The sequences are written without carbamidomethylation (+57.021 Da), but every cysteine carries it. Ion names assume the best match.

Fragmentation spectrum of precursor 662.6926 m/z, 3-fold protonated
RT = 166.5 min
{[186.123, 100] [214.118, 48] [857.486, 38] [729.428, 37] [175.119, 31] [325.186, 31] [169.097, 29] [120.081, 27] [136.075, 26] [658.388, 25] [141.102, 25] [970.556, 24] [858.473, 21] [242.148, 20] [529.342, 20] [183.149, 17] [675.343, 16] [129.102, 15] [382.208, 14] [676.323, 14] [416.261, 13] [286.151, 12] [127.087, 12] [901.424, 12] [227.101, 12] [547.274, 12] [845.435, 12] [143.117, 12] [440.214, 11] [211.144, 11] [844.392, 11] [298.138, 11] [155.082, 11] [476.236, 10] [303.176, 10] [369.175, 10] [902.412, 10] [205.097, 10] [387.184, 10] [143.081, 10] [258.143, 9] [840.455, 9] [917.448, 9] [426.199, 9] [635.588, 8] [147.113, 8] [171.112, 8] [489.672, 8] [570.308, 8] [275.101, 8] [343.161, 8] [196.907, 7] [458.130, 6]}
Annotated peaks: 136.075 [Imm-Y], 175.119 [y1], 183.149 [internal-PL-28], 186.123 [a2], 211.144 [internal-PL], 214.118 [b2], 242.148 [internal-LQ], 286.151 [y2-17], 303.176 [y2], 325.186 [internal-PLN], 416.261 [y3], 440.214 [internal-DPLN], 529.342 [y4], 658.388 [y5], 729.428 [y6], 840.455 [y7-17], 857.486 [y7], 917.448 [b8], 970.556 [y8]
ID: NVYTDPLNVLQAELLQR 99%
PTMs: none
Chemical formula: C88H144N24O28
Matched intensity: 55%
Bond coverage: 10 of 16
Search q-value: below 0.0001
Protein match: Phosphoenolpyruvate carboxylase (ppc, B4F183)
Residues: 832-848
Organism: Proteus mirabilis
Observed mass: 1985.056 Da
Order not fixed by the main ion series: N1-V2, Y3-N8

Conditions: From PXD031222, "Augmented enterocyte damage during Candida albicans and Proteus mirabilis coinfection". Organisms in this study: Candida albicans and Proteus mirabilis HI4320. Recorded for this sample: strain: HI4320; medium: KBM cell culture medium; treatment: none (unconditioned medium); time: 5 h. The proteins had been digested by trypsin. Spectrometer: Q Exactive HF.